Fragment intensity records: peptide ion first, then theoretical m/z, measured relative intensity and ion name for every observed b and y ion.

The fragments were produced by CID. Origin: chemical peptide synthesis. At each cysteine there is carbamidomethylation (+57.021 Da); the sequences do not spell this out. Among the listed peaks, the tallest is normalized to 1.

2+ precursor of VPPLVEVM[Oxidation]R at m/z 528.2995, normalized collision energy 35
	175.119 → 0.03 y1
	197.128 → 0.10 b2
	322.154 → 0.01 y2
	381.713 → 0.01 y6^2+
	407.265 → 0.04 b4
	421.223 → 0.03 y3
	430.239 → 0.21 y7^2+
	478.765 → 1.00 y8^2+
	506.334 → 0.09 b5
	550.265 → 0.05 y4
	635.376 → 0.04 b6
	649.334 → 0.07 y5
	734.445 → 0.01 b7
	762.418 → 0.03 y6
	859.471 → 0.62 y7
	881.480 → 0.06 b8

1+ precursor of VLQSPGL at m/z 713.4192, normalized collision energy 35
	213.160 → 0.02 b2
	286.176 → 0.45 y3
	341.218 → 0.13 b3
	373.208 → 0.46 y4
	428.250 → 1.00 b4
	501.267 → 0.23 y5
	525.303 → 0.09 b5
	582.325 → 0.13 b6
	614.351 → 0.04 y6

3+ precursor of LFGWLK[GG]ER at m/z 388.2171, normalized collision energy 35
	175.119 → 0.06 y1
	261.160 → 0.26 b2
	273.653 → 0.19 y3^2+
	304.162 → 0.19 y2
	318.181 → 0.03 b3
	330.195 → 0.21 y4^2+
	423.235 → 0.06 y5^2+
	430.245 → 0.05 b6^2+
	451.746 → 1.00 y6^2+
	494.766 → 0.01 b7^2+
	504.261 → 0.08 b4
	525.280 → 0.86 y7^2+
	546.299 → 0.20 y3
	617.345 → 0.06 b5
	659.383 → 0.10 y4

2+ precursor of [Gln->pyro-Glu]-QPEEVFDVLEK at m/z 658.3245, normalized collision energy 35
	276.155 → 0.06 y2
	338.135 → 0.04 b3
	389.239 → 0.16 y3
	467.177 → 0.22 b4
	488.308 → 0.06 y4
	489.761 → 0.02 y8^2+
	554.282 → 0.05 y9^2+
	566.246 → 0.58 b5
	603.335 → 0.35 y5
	713.314 → 0.20 b6
	750.403 → 1.00 y6
	828.341 → 0.04 b7
	849.472 → 0.20 y7
	927.409 → 0.17 b8
	978.514 → 0.03 y8
	1040.494 → 0.10 b9
	1169.536 → 0.06 b10

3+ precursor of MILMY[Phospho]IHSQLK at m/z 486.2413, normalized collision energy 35
	245.132 → 0.08 b2
	358.216 → 0.02 b3
	475.287 → 0.02 y4
	550.254 → 0.11 y8^2+
	606.796 → 1.00 y9^2+
	663.338 → 0.18 y10^2+
	968.460 → 0.01 y7

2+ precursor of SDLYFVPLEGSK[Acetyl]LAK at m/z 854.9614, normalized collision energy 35
	316.150 → 0.01 b3
	479.214 → 0.03 b4
	626.282 → 0.10 b5
	645.393 → 0.06 y6
	697.390 → 0.07 y12^2+
	725.350 → 0.35 b6
	753.932 → 0.01 y13^2+
	774.436 → 0.02 y7
	887.520 → 0.01 y8
	935.487 → 0.01 b8
	984.572 → 1.00 y9
	1064.530 → 0.03 b9
	1083.641 → 0.20 y10
	1230.709 → 0.11 y11
	1562.810 → 0.02 b14

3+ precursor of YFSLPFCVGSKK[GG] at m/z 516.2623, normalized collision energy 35
	261.156 → 0.02 y1
	267.156 → 0.02 y4^2+
	311.139 → 0.17 b2
	316.690 → 0.04 y5^2+
	389.251 → 0.01 y2
	396.705 → 0.08 y6^2+
	398.171 → 0.04 b3
	470.239 → 0.02 y7^2+
	476.283 → 0.06 y3
	533.304 → 0.38 y4
	575.308 → 0.07 y9^2+
	608.308 → 0.02 b5
	618.824 → 1.00 y10^2+
	632.373 → 0.20 y5
	692.358 → 0.05 y11^2+
	755.376 → 0.03 b6
	792.403 → 0.04 y6
	915.407 → 0.04 b7

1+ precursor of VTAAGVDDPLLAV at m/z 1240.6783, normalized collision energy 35
	499.287 → 0.02 b6
	512.344 → 0.13 y5
	614.314 → 0.03 b7
	627.371 → 0.03 y6
	729.341 → 0.13 b8
	742.398 → 0.01 y7
	898.488 → 0.06 y9
	939.478 → 0.18 b10
	969.525 → 0.08 y10
	1040.562 → 0.07 y11
	1052.562 → 1.00 b11
	1123.599 → 0.98 b12
	1141.610 → 0.01 y12

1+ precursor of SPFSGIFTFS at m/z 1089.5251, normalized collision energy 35
	476.214 → 0.03 b5
	589.298 → 0.37 b6
	614.318 → 0.01 y5
	671.340 → 0.01 y6
	736.366 → 0.51 b7
	758.372 → 0.09 y7
	837.414 → 0.46 b8
	905.440 → 0.09 y8
	984.483 → 1.00 b9
	1002.493 → 0.03 y9